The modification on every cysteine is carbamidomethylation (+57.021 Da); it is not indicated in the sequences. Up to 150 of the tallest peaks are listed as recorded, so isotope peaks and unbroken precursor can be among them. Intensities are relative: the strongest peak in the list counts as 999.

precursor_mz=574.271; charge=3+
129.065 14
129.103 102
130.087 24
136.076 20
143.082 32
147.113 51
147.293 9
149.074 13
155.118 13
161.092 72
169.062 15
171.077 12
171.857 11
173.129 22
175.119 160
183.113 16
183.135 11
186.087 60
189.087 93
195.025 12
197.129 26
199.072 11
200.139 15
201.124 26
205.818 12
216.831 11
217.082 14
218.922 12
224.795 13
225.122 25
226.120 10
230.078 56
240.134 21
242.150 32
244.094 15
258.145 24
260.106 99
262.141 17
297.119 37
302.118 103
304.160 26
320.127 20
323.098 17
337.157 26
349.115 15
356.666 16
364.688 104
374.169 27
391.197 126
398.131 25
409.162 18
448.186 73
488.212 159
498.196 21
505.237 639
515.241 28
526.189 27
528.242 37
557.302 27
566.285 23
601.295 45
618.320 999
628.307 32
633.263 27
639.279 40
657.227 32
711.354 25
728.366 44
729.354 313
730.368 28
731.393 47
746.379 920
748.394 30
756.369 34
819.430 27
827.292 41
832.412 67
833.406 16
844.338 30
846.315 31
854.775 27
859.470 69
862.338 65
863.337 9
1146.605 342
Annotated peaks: 175.12 is y_1, 304.16 is y_2, 391.20 is y_3, 505.24 is y_4, 618.32 is y_5, 746.38 is y_6, 859.47 is y_7, 189.09 is b_2, 320.13 is b_3, 448.19 is b_4, 633.26 is b_6, 862.34 is b_8, 374.17 is y_3-NH3, 488.21 is y_4-NH3, 601.30 is y_5-NH3, 728.37 is y_6-H2O, 729.35 is y_6-NH3, 364.69 is y_6-H2O++, 628.31 is y_11-H2O++, 171.08 is b_2-H2O, 302.12 is b_3-H2O, 161.09 is a_2, 186.09 is internal-QG, 199.07 is internal-SE-H2O, 217.08 is internal-SE, 230.08 is internal-DN, 242.15 is internal-IQ, 244.09 is internal-QD, 260.11 is internal-MQ, 863.34 is b_8 13C
Leading candidate: STMQGQDNIQINSER, probability 99%
Modified residues: none; Chemical formula: C67H113N23O28S; Monoisotopic mass: 1719.7846 Da; Intensity explained: 72%; Bond coverage: 11 of 14; Species: Plasmodium falciparum; Observed mass: 1719.791 Da; Order taken from the database: S1-T2, G5-Q6, D7-N8

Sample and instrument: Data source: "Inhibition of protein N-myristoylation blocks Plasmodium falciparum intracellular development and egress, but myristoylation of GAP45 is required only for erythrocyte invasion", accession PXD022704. Derived from Plasmodium falciparum 3D7. The study tests how inhibiting N-myristoyltransferase with IMP-1002 during schizogony affects protein myristoylation in synchronized blood-stage Plasmodium falciparum. Parasites were metabolically labelled with the myristic acid analogue YnMyr for 11 hours (34 to 45 hours post-invasion) in the presence of IMP-1002 or DMSO. Labelled proteins were click-tagged, enriched on neutravidin and quantified label-free, with 3 biological replicates each injected 3 times. Conditions of this sample: strain: 3D7; material: schizont-stage parasites (saponin-lysed infected erythrocytes); treatment: vehicle (DMSO); time: 11 hours labelling, 34 to 45 hours post-invasion; medium: RPMI 1640 with Albumax II; extract: YnMyr-labelled proteins, neutravidin enriched. Protein cleavage by trypsin. Instrument used: Q Exactive.